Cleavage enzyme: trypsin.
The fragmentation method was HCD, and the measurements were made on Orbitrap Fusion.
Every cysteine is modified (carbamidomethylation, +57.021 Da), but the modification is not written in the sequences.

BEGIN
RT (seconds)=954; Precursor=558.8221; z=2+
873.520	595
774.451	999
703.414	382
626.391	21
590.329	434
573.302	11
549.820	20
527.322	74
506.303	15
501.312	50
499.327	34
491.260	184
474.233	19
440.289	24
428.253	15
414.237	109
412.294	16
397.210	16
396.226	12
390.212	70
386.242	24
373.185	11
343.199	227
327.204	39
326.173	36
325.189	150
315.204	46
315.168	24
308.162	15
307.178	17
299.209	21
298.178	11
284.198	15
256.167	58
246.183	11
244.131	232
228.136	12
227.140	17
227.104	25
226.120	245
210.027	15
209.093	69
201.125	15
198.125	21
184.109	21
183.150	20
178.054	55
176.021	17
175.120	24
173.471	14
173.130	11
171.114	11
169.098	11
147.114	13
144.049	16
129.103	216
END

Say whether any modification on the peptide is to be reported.
Negative.

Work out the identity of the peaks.
175.12 -> y1; 390.21 -> y4; 491.26 -> y5; 590.33 -> y6; 703.41 -> y7; 774.45 -> y8; 873.52 -> y9; 501.31 -> y10^2; 244.13 -> b2; 343.20 -> b3; 414.24 -> b4; 527.32 -> b5; 626.39 -> b6; 373.19 -> y4-NH3; 474.23 -> y5-NH3; 573.30 -> y6-NH3; 226.12 -> b2-H2O; 227.10 -> b2-NH3; 325.19 -> b3-H2O; 326.17 -> b3-NH3; 396.23 -> b4-H2O; 397.21 -> b4-NH3; 315.20 -> a3; 386.24 -> a4; 499.33 -> a5; 549.82 -> precursor-H2O^2; 171.11 -> VA internal; 173.13 -> VT-CO internal; 201.13 -> VT internal; 284.20 -> VAI internal; 299.21 -> KVA internal; 315.17 -> VTGG internal; 412.29 -> KVAI internal

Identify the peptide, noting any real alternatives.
{"DKVAIVTGGTR": "secure, 99%"}

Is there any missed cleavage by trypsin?
1 found, after K2.

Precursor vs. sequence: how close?
Error -0.2 ppm vs. calculated m/z 558.8222.